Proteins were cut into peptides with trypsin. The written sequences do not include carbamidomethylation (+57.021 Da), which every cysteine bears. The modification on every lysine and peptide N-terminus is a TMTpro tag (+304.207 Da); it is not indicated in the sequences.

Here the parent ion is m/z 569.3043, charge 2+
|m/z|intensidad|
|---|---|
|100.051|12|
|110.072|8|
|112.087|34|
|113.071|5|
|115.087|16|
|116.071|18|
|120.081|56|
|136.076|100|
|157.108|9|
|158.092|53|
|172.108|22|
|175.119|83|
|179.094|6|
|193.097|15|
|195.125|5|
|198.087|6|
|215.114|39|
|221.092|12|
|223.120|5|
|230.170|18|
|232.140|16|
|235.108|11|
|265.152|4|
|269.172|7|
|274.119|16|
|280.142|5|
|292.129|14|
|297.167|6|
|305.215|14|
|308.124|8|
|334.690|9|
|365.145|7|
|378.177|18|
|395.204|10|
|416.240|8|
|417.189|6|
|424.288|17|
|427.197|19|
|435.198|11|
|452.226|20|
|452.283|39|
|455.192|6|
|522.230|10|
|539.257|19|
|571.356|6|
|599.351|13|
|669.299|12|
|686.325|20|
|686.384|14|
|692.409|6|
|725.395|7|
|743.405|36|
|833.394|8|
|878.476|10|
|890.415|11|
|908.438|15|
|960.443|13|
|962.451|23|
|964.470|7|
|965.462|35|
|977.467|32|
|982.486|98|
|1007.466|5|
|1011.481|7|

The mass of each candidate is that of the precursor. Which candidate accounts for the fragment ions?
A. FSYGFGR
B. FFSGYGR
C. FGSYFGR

B

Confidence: 99%
Fragment annotation: Imm-R-NH3 at 112.087 | Imm-F at 120.081 | Imm-Y at 136.076 | y1-H2O at 157.108 | y1-NH3 at 158.092 | y1 at 175.119 | internal GY-CO at 193.097 | y2-NH3 at 215.114 | internal GY at 221.092 | y2 at 232.140 | internal FS at 235.108 | internal FSG-H2O at 274.119 | internal FSG at 292.129 | intact tag at 305.215 | internal SGY at 308.124 | internal SGYG at 365.145 | y3-NH3 at 378.177 | y3 at 395.204 | a1 at 424.288 | y4-NH3 at 435.198 | y4 at 452.226 | b1 at 452.283 | internal FSGY at 455.192 | y5-NH3 at 522.230 | y5 at 539.257 | a2 at 571.356 | b2 at 599.351 | y6-NH3 at 669.299 | y6 at 686.325 | b3 at 686.384 | b4-H2O at 725.395 | b4 at 743.405